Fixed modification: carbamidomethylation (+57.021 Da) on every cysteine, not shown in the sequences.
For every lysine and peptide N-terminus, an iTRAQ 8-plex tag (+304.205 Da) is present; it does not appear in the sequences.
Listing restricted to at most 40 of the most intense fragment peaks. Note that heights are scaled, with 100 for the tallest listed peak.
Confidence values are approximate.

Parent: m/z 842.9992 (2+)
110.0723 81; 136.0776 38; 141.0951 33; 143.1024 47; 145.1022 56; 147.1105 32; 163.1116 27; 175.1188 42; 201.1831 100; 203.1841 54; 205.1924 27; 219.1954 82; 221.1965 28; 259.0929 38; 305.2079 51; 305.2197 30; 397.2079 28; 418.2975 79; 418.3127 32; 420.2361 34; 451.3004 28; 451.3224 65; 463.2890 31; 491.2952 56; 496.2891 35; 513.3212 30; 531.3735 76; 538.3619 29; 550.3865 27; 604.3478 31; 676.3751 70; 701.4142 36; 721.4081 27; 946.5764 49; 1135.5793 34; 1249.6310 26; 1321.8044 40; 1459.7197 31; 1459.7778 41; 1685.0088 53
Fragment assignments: 451.3224 -> y1 | 463.2890 -> a1 | 491.2952 -> b1 | 550.3865 -> y2 | 721.4081 -> b3-H2O | 946.5764 -> y6
Likeliest peptide: WFTPVAEVK 0.90
Calculated mass: 1683.9810 Da
Error: +1.7 ppm
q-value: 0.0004
Residues the ladder does not order: F2-T3, P4-E7

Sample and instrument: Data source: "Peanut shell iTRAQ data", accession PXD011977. Organism(s): Arachis hypogaea. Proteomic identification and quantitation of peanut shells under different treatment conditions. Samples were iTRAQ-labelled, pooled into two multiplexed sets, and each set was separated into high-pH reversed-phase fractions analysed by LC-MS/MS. Sample conditions: run type: fraction series; material: shell; extract: high-pH reversed-phase peptide fraction; itraq channels: mixed treatment conditions. Cleavage enzyme: trypsin. Recorded on TripleTOF 5600.